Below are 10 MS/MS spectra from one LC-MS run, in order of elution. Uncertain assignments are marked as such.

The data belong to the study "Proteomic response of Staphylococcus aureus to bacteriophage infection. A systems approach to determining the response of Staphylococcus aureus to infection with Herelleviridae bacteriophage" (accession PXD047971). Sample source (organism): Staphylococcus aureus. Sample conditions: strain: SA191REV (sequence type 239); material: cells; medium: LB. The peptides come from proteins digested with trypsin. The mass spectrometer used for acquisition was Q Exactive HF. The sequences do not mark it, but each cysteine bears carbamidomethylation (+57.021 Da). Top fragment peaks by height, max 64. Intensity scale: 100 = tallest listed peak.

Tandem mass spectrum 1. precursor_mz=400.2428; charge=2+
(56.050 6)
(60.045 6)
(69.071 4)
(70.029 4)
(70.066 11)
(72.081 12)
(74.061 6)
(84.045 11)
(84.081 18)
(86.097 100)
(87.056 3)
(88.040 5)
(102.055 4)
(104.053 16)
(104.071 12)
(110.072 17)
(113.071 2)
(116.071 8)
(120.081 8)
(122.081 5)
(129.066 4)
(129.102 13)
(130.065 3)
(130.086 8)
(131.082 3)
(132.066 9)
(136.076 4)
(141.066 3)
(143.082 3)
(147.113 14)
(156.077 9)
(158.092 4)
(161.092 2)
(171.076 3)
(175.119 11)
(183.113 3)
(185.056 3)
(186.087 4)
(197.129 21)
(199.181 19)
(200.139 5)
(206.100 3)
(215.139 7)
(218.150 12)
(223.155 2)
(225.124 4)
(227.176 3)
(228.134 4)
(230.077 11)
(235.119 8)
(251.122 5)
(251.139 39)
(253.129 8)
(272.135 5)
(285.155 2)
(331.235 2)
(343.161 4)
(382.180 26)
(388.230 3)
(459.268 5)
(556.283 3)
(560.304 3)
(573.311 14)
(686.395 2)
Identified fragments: y1 175.119; y3 388.230; y4 459.268; y5 573.311; y6 686.395; b2 227.176; y1-NH3 158.092; y2-NH3 272.135; y5-NH3 556.283; a2 199.181; int NAV 285.155; immonium V 72.081; immonium L/I 86.097; immonium N 87.056
Candidates, best first:
1) ILNAVNR - 40%
2) IINAVNR - 40%
3) something else - 20%

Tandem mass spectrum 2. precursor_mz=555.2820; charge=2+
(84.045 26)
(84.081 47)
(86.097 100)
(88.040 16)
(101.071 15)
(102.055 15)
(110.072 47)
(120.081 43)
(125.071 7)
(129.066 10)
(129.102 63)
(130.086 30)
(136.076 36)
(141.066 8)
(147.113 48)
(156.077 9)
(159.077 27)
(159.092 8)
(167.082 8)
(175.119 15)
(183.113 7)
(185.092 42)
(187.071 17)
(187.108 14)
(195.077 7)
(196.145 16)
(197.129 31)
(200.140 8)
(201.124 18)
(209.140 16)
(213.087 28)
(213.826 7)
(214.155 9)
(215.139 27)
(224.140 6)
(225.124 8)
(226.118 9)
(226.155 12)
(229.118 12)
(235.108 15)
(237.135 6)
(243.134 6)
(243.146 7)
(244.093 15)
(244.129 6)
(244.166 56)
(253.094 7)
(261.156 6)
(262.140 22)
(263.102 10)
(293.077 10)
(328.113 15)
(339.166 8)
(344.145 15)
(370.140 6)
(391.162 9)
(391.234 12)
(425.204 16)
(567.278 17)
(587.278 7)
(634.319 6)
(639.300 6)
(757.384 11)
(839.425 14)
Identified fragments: y1 147.113; y2 262.140; y3 425.204; y5 639.300; y1-H2O 129.102; y1-NH3 130.086; y2-H2O 244.129; b2-H2O 224.140; b2-NH3 225.124; b3-H2O 339.166; b5-H2O 567.278; a1 101.071; a2 214.155; int DLD 344.145; immonium Q-NH3 84.045; immonium K-NH3 84.081; immonium L/I 86.097; immonium D 88.040; immonium Y 136.076
Candidates, best first:
1) QLDLDVYDK with an M+1 precursor - 99%

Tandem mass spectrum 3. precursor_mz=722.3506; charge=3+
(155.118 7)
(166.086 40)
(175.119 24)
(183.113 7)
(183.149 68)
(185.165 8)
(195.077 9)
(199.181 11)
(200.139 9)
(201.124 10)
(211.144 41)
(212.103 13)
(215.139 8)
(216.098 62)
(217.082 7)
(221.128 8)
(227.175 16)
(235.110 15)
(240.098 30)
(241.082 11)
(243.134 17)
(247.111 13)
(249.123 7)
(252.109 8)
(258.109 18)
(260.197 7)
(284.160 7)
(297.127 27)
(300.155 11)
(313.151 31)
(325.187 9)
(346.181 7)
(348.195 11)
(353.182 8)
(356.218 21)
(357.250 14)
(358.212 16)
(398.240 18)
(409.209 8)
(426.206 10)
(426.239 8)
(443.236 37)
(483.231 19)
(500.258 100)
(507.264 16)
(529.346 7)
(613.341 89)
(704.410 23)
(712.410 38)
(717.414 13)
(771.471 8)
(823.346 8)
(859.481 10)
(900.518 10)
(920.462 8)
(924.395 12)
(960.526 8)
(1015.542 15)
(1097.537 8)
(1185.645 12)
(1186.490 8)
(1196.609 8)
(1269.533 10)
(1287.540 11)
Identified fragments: y1 175.119; y3 346.181; y4 443.236; y5 500.258; y6 613.341; y7 712.410; y8 859.481; y9 960.526; b2 258.109; y4-NH3 426.206; y5-NH3 483.231; y7-NH3²⁺ 348.195; b2-H2O 240.098; b2-NH3 241.082; b7-H2O 823.346; b8-H2O 924.395; b10-H2O 1186.490; b11-H2O 1287.540; int GPG 212.103; int IGPG 325.187
Candidates, best first:
1) EQFNAHNTFDTFVIGPGNR with an M+1 precursor - 90%

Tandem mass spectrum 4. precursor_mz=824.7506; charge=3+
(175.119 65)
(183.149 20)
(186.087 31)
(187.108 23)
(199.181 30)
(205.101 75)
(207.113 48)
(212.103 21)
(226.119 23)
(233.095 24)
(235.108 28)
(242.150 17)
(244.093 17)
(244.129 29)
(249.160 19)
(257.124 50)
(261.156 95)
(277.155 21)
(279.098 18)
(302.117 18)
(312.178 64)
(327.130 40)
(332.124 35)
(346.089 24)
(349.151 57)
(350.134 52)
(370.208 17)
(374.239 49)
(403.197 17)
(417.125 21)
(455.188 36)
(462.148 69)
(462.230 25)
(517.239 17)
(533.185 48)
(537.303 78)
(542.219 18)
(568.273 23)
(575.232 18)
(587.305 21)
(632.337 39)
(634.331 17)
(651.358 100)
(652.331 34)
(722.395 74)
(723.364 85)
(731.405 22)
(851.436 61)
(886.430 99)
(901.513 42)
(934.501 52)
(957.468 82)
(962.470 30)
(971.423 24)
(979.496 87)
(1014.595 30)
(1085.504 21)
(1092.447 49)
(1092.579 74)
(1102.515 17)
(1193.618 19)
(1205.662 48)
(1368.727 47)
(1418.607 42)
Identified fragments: y1 175.119; y2 312.178; y5 651.358; y6 722.395; y7 851.436; y8 979.496; y9 1092.579; y10 1205.662; y11 1368.727; b2 186.087; b3 349.151; b10 1102.515; y5-NH3 634.331; y8-NH3 962.470; b3-NH3 332.124; b5-H2O 517.239; b9-H2O 971.423; int PND 327.130; int PNDQ 455.188; int PNDQL 568.273
Candidates, best first:
1) QGYVSPNDQLYLIQEAPIEHR with an M+2 precursor - 99%

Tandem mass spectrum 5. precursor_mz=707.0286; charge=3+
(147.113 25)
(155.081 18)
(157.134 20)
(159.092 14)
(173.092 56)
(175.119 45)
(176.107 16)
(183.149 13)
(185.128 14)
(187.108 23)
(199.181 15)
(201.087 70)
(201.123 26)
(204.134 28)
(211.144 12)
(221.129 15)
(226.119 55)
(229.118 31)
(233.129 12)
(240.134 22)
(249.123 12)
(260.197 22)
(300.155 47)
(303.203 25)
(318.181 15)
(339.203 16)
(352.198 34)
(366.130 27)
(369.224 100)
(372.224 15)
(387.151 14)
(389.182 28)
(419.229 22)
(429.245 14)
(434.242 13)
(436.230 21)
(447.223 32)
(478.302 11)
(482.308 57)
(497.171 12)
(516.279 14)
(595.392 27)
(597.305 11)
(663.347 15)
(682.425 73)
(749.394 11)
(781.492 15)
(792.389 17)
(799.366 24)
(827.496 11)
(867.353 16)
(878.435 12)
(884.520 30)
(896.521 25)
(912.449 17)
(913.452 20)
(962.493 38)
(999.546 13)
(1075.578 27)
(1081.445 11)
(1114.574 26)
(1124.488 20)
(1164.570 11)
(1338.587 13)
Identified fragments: y1 175.119; y3 369.224; y4 482.308; y5 595.392; y6 682.425; y7 781.492; y8 896.521; b9 1124.488; b11 1338.587; y3-NH3 352.198; b2-H2O 240.134; b4-H2O²⁺ 233.129
Candidates, best first:
1) EKPQFTYDDVDVSLIPPR - 90%

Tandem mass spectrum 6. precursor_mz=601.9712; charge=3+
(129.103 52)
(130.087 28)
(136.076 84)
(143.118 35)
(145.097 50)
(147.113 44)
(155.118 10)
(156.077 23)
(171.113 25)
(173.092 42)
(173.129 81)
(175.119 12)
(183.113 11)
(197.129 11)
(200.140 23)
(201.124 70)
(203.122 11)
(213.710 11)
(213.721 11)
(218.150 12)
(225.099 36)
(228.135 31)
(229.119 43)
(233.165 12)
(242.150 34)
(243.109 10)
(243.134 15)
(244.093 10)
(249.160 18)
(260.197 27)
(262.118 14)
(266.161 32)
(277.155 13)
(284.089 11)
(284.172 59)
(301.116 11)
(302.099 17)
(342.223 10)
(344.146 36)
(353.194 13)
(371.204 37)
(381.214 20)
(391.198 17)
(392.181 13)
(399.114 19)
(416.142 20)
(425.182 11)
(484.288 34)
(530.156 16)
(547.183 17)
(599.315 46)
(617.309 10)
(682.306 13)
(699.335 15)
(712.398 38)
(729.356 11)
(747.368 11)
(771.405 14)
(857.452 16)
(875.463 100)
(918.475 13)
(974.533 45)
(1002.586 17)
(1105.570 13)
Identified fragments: y1 147.113; y2 284.172; y3 371.204; y4 484.288; y5 599.315; y6 712.398; y7 875.463; y8 974.533; y9 1105.570; b2 171.113; b7 699.335; y1-H2O 129.103; y1-NH3 130.087; y2-H2O 266.161; y3-H2O 353.194; y7-H2O 857.452; b4-H2O 381.214; b7-NH3 682.306; a2 143.118; int LS-CO 173.129; int LS-H2O 183.113; int LS 201.124; int SH 225.099; int IN[Deamidated] 229.119; int EN 244.093; int YL-CO 249.160; int YL 277.155; int N[Deamidated]GE-H2O 284.089; int GEN 301.116; int N[Deamidated]GE 302.099; int YLD 392.181; int N[Deamidated]GEN 416.142; immonium Y 136.076
Candidates, best first:
1) LGIN[Deamidated]GENMVYLDLSHK - 80%
2) LGINGEN[Deamidated]MVYLDLSHK - 10%

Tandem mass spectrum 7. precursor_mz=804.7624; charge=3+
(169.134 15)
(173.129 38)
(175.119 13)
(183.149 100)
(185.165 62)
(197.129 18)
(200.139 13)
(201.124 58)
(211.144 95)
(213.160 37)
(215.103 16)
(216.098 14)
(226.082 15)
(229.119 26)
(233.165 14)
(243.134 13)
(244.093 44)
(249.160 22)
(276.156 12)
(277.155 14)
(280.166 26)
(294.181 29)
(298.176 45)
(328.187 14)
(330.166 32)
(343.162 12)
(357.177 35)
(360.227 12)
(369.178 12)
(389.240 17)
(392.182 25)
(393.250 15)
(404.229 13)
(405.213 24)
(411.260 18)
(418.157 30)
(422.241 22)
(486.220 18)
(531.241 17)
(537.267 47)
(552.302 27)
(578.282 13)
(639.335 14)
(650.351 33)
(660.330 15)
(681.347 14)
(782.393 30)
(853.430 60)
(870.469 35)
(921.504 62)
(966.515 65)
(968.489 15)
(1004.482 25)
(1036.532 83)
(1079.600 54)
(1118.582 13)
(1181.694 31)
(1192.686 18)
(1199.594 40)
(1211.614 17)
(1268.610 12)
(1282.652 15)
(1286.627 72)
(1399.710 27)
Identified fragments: y7 660.330; y9 870.469; y11 1118.582; b2 213.160; b3 360.227; y2-H2O 200.139; y2-NH3 201.124; a2 185.165
Candidates, best first:
1) IVFLNNAIN[Deamidated]HGVFTPLGADQAAK with an M+1 precursor - 20%
2) IVFLNN[Deamidated]AINHGVFTPLGADQAAK with an M+1 precursor - 20%
3) IVFLN[Deamidated]NAINHGVFTPLGADQAAK with an M+1 precursor - 20%
4) something else - 40%

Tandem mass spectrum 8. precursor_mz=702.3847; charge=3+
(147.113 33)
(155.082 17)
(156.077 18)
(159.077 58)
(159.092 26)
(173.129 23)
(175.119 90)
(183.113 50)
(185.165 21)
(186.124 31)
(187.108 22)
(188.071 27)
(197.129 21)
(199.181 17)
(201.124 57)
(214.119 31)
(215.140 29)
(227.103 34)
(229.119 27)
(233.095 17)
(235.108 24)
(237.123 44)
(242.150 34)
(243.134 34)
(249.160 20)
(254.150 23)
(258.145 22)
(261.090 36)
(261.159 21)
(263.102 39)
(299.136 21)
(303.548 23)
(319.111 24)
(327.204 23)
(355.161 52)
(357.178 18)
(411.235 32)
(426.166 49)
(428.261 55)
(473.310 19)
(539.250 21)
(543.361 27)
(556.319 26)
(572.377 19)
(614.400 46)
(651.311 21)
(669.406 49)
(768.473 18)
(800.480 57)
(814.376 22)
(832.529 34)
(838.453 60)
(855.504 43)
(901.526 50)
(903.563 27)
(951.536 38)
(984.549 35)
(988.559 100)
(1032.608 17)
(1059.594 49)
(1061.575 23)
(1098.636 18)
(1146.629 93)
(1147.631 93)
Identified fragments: y1 175.119; y4 428.261; y5 556.319; y6 669.406; y7 768.473; y8 855.504; y9 984.549; b2 263.102; b3 426.166; b4 539.250; y4-NH3 411.235; a2 235.108; int PGV 254.150; int PEQ 355.161
Candidates, best first:
1) FDYIIPEQLESVIQPGVR with an M+2 precursor - 90%

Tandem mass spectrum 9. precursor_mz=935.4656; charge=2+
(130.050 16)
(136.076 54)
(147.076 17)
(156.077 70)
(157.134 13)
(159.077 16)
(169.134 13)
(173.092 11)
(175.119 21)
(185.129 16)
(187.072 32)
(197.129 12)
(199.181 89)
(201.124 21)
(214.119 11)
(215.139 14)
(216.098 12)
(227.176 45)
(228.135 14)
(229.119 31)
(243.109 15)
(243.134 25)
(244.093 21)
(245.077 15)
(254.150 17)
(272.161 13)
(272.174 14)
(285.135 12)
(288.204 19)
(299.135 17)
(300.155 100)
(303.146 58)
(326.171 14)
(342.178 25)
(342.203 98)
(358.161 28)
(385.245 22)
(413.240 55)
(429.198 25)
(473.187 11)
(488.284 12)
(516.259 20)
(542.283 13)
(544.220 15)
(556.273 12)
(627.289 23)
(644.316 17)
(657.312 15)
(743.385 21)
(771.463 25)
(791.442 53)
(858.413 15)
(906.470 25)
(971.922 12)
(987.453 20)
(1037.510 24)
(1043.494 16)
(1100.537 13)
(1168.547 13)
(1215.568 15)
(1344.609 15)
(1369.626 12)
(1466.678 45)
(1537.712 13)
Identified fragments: y1 156.077; y2 303.146; y4 516.259; y5 644.316; y6 743.385; y7 858.413; y8 987.453; y9 1100.537; y10 1215.568; y11 1344.609; b2 227.176; b3 342.203; b4 413.240; y2-H2O 285.135; y5-NH3 627.289; a2 199.181; a4 385.245; int IDA 300.155; int VQN 342.178; int LED 358.161; int DALE 429.198; int DLED 473.187
Candidates, best first:
1) LIDALEDLEDVQNVFH - 99%

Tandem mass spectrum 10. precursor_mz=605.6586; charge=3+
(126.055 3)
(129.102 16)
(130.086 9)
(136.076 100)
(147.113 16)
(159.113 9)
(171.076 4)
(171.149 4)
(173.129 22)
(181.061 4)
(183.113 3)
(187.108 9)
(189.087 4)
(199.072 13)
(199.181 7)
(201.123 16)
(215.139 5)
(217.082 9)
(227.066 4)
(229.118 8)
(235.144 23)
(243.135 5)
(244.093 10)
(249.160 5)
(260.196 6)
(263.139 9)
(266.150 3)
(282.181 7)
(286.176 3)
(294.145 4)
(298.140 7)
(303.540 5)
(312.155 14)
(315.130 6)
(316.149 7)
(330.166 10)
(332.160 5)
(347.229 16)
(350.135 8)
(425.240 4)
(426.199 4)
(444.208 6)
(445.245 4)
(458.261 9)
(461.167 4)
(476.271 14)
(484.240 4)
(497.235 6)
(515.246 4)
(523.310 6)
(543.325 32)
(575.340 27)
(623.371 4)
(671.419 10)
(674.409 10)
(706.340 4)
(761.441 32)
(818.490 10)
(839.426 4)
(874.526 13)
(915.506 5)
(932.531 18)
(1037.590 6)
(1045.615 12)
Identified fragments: y1 147.113; y2 260.196; y3 347.229; y4 476.271; y5 575.340; y6 674.409; y7 761.441; y8 874.526; y9 1037.590; b2 263.139; b6 706.340; y1-H2O 129.102; y1-NH3 130.086; y4-H2O 458.261; b3-H2O 332.160; b4-H2O 445.245; a2 235.144; int VS-CO 159.113; int SL-CO 173.129; int SL-H2O 183.113; int VS 187.108; int ES-CO 189.087; int ES-H2O 199.072; int SL 201.123; int ES 217.082; int VE 229.118; int QD 244.093; int SVV 286.176; int VES-H2O 298.140; int ESL-H2O 312.155; int QDA 315.130; int VES 316.149; int ESL 330.166; int DAY 350.135; int SLQD 444.208; immonium Y 136.076
Candidates, best first:
1) YVSLQDAYLSVVESLK with an M+1 precursor - 99%